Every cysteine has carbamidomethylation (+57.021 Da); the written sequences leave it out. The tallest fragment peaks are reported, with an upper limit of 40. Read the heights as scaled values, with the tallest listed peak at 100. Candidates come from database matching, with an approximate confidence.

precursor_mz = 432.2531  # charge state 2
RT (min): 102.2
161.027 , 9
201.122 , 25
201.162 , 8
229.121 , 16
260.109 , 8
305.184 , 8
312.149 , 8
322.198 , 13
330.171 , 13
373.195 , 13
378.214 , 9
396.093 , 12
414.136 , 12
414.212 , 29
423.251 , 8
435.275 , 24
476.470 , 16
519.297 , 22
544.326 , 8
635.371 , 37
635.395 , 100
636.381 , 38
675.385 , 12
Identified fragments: [(435.275, "y3 +LFR"), (635.395, "y5 +TV"), (229.121, "b2 +DI"), (330.171, "b3 +T"), (312.149, "b3-H2O"), (201.122, "a2"), (423.251, "p-H2O²⁺")]
Call: DITVLFR
Posterior probability: 0.45
Close rivals: none

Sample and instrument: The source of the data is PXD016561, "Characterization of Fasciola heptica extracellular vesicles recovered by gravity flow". The sample is from Fasciola hepatica. The digest was prepared with trypsin.